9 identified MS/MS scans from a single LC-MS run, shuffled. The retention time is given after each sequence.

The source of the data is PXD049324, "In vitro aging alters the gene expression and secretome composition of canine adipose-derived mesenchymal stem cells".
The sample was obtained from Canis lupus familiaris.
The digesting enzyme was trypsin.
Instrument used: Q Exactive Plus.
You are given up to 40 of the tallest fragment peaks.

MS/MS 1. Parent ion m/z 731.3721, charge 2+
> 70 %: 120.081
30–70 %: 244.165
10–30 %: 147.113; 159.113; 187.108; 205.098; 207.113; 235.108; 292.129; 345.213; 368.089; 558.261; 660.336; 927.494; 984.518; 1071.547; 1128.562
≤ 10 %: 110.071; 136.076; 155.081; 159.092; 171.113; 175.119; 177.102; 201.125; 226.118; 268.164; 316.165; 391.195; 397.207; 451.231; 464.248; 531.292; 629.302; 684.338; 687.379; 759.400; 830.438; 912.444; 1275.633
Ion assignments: y1 +K = 147.113, y2 +P = 244.165, y3 +T = 345.213, y4 +W = 531.292, y5 +E = 660.336, y6 +V = 759.400, y7 +A = 830.438, y8 +P = 927.494, y8^2 = 464.248, y9 +G = 984.518, y10 +S = 1071.547, y11 +G = 1128.562, y12 +F = 1275.633, b2 +VS = 187.108, b4 +FG = 391.195, b3-H2O = 316.165, a2 = 159.113, int(GP) = 155.081, int(AV) = 171.113, int(FG-CO) = 177.102, int(FG) = 205.098, int(SF-CO) = 207.113, int(GPA) = 226.118, int(SF) = 235.108, int(PAV) = 268.164, int(SFG) = 292.129, int(PAVE) = 397.207, int(PAVEWT) = 684.338, imm. F = 120.081, imm. W = 159.092
Possible identities: {"VSFGSGPAVEWTPK": 0.99}
Elution time: 44.4 minutes

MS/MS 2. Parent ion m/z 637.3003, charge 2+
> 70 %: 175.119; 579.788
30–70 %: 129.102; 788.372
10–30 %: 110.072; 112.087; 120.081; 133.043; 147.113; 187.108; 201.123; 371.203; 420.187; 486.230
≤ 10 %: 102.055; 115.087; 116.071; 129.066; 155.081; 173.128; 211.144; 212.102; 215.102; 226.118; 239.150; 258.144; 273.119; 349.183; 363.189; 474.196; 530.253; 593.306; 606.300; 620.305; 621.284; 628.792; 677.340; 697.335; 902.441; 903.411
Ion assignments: y1 +R = 175.119, y6 = 788.372, y8^2 +RD = 530.253, y9^2 +V = 579.788, b2 +DV = 215.102, b3 +R = 371.203, b4 +D = 486.230, a2 = 187.108, p-NH3^2 = 628.792, int(PN) = 212.102, imm. E = 102.055, imm. R-NH3 = 112.087, imm. C(cam) = 133.043
Possible identities: {"DVRDPNLC[Carbamidomethyl]ER": 0.99}
Elution time: 20.1 minutes

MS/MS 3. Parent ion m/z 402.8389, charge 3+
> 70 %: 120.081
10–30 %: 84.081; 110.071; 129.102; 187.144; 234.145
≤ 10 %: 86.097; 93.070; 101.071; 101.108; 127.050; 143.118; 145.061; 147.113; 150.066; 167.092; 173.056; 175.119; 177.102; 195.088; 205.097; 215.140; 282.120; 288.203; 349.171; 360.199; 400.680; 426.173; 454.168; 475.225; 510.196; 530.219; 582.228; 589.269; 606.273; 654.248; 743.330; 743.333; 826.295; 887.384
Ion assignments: y1 +K = 147.113, y2 +S = 234.145, y3 +D = 349.171, y6 +GAE = 606.273, y7 +H = 743.333, y8^2 +G = 400.680, y9 +S = 887.384, y11^2 +GD = 530.219, b2 +FG = 205.097, y1-H2O = 129.102, a2 = 177.102, int(SG-H2O) = 127.050, int(SG) = 145.061, int(GH-CO) = 167.092, int(GD) = 173.056, int(GH) = 195.088, int(SGH) = 282.120, imm. K-NH3 = 84.081, imm. K = 101.108, imm. H = 110.071, imm. F = 120.081
Possible identities: {"FGDSGHGAEDSK": 0.99}
Elution time: 13.4 minutes

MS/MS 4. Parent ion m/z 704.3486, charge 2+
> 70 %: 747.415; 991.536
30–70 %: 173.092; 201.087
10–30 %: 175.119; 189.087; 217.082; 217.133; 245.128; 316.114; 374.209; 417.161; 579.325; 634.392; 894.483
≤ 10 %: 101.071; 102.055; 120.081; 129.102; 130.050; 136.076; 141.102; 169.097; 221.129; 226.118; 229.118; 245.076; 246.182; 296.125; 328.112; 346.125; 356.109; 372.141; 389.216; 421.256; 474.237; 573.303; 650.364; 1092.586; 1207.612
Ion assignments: y1 +R = 175.119, y3 +FV = 421.256, y5 +GT = 579.325, y6 +A = 650.364, y7 +P = 747.415, y7^2 = 374.209, y8 +F = 894.483, y9 +P = 991.536, y10 +T = 1092.586, y11 +D = 1207.612, b2 +AE = 201.087, b3 +D = 316.114, b4 +T = 417.161, a2 = 173.092, int(PA-CO) = 141.102, int(PA) = 169.097, int(DT-CO) = 189.087, int(DT) = 217.082, int(PF-CO) = 217.133, int(PAG) = 226.118, int(ED) = 245.076, int(PF) = 245.128, int(EDT-H2O) = 328.112, int(EDT) = 346.125, int(PAGTF) = 474.237, int(PAGTFV) = 573.303, imm. E = 102.055, imm. F = 120.081
Possible identities: {"AEDTPFPAGTFVR": 0.99}
Elution time: 44.4 minutes

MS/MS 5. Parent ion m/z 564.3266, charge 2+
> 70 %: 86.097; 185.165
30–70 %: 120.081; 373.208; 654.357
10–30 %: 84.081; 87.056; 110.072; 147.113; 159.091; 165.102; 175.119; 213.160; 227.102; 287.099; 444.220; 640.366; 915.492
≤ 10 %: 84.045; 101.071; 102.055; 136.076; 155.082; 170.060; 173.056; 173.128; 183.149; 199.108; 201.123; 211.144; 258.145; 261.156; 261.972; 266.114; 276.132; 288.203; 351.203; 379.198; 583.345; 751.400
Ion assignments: y1 +K = 147.113, y3 +PE = 373.208, y5 +PL = 583.345, y6 +G = 640.366, y8 +FQ = 915.492, b2 +VI = 213.160, y2-H2O = 258.145, y7-NH3 = 751.400, a2 = 185.165, int(GP) = 155.082, int(PL-CO) = 183.149, int(PE-CO) = 199.108, int(PL) = 211.144, int(PE) = 227.102, int(FQ) = 276.132, imm. E-H2O = 84.045, imm. K-NH3 = 84.081, imm. L/I = 86.097, imm. Q = 101.071, imm. E = 102.055, imm. F = 120.081
Possible identities: {"VIFQGPLPEK": 0.99}
Elution time: 39.3 minutes

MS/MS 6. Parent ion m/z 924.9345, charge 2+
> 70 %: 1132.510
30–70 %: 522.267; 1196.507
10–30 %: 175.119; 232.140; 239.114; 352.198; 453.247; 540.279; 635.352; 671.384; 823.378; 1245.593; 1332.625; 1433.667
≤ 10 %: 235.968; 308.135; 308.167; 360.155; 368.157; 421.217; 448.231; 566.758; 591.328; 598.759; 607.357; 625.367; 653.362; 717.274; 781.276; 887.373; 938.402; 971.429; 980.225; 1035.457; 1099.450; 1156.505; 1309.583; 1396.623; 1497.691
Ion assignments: y1 +R = 175.119, y3 +C[Carbamidomethyl]L = 448.231, y6 +M[Oxidation]YE = 887.373, y8 +PD = 1099.450, y9 +P = 1196.507, y9^2 = 598.759, y10 +L = 1309.583, y11 +S = 1396.623, y12 +T = 1497.691, b3 +LTH = 352.198, b4 +T = 453.247, b5 +S = 540.279, b6 +L = 653.362, y6-CH4SO = 823.378, y7-CH4SO = 938.402, y8-CH4SO = 1035.457, y9-CH4SO = 1132.510, y9-CH4SO^2 = 566.758, y10-CH4SO = 1245.593, y11-CH4SO = 1332.625, y12-CH4SO = 1433.667, b5-H2O = 522.267, b6-H2O = 635.352, a6 = 625.367, int(TH) = 239.114
Possible identities: {"LTHTSLPPDM[Oxidation]YEC[Carbamidomethyl]LR": 0.99}
Elution time: 32.6 minutes

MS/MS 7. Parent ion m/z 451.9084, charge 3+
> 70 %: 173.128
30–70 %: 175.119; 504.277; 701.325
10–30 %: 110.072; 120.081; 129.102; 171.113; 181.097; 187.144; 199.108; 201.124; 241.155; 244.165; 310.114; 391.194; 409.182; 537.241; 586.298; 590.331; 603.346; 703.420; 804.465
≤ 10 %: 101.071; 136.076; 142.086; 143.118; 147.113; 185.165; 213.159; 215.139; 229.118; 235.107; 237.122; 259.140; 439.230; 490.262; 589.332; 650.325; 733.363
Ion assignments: y1 +R = 175.119, y3 +TD = 391.194, y4 +L = 504.277, y5 +V = 603.346, b3 +DGH = 310.114, b4 +V = 409.182, b5 +Q = 537.241, b6 +L = 650.325, b7-H2O = 733.363, imm. Q = 101.071, imm. H = 110.072
Possible identities: {"DGHVQLTVLTDR": 0.99}
Elution time: 35.3 minutes

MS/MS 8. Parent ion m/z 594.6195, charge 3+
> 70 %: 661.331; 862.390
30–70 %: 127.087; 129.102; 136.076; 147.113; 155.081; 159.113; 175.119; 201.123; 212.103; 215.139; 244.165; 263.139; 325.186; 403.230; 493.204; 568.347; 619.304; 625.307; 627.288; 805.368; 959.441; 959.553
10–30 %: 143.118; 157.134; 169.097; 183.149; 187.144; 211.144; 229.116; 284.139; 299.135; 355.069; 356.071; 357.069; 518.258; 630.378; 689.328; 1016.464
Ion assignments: y1 +R = 175.119, y3 +VE = 403.230, y4 +D = 518.258, y5 +T = 619.304, y7 +GE = 805.368, y8 +G = 862.390, y9 +P = 959.441, y10 +G = 1016.464, b2 +AP = 169.097, int(GPG) = 212.103, int(PSN) = 299.135, int(LGPG) = 325.186
Possible identities: {"APSNPWLGPGGETDVER": 0.99}
Elution time: 40.2 minutes

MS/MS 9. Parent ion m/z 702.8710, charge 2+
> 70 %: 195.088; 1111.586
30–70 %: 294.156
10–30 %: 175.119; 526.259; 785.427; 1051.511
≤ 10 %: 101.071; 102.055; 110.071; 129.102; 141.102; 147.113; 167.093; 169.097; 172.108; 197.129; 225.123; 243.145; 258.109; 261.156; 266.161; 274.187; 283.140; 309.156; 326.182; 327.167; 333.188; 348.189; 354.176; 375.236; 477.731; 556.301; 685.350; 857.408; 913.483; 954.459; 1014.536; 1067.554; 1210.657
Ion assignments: y1 +R = 175.119, y7 = 785.427, y8 +Q = 913.483, y9 +T = 1014.536, y10 +P = 1111.586, y10^2 = 556.301, y11 +V = 1210.657, b2 +GH = 195.088, b3 +V = 294.156, a2 = 167.093, a3 = 266.161, int(VP) = 197.129, int(QPG) = 283.140, int(PTQ-H2O) = 309.156, int(PTQ) = 327.167, imm. Q = 101.071, imm. H = 110.071
Possible identities: {"GHVPTQPGTLNQR": 0.99}
Elution time: 18.2 minutes